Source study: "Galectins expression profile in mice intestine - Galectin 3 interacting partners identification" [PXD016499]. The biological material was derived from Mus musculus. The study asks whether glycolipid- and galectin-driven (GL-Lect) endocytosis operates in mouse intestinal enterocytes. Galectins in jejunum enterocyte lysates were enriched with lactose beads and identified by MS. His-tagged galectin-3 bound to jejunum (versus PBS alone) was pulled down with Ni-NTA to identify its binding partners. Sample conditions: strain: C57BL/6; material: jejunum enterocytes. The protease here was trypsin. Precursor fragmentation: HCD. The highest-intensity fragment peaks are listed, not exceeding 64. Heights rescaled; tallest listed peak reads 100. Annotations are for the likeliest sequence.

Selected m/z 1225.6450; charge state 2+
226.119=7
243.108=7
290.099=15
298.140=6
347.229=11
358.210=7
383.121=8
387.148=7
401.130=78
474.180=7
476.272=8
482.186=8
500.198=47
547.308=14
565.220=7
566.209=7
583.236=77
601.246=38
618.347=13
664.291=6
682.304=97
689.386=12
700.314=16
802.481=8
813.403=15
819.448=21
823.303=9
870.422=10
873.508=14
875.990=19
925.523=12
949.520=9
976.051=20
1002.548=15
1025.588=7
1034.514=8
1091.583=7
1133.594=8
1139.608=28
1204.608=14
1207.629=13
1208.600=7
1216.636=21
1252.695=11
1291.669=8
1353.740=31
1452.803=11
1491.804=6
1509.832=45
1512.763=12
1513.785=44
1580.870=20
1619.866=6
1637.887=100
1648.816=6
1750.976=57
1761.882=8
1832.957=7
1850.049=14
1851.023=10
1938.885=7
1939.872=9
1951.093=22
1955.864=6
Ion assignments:
y3 +SLK	347.23
y4 +E	476.27
y5 +A	547.31
y6 +A	618.35
y7 +A	689.39
y9 +AL	873.51
y10 +E	1002.55
y11 +H	1139.61
y12 +L	1252.70
y13 +T	1353.74
y14 +V	1452.80
y15 +G	1509.83
y16 +A	1580.87
y17 +G	1637.89
y17^2	819.45
y18 +I	1750.98
y18^2	875.99
y19 +V	1850.05
y19^2	925.52
y20 +T	1951.09
y20^2	976.05
y21^2 +V	1025.59
b3 +[Acetyl]-DDQ	401.13
b4 +V	500.20
b5 +T	601.25
b6 +V	700.31
b7 +I	813.40
b8 +G	870.42
b16	1648.82
b17 +L	1761.88
b18 +A	1832.96
y15-18	1491.80
y17-18	1619.87
b3-18	383.12
b4-18	482.19
b5-18	583.24
b6-18	682.30
precursor-18^2	1216.64
Top candidate: [Acetyl]-DDQVTVIGAGVTLHEALAAAESLK
Assignment confidence: 90%
Formula: C106H176N28O38; Explained intensity: 79%; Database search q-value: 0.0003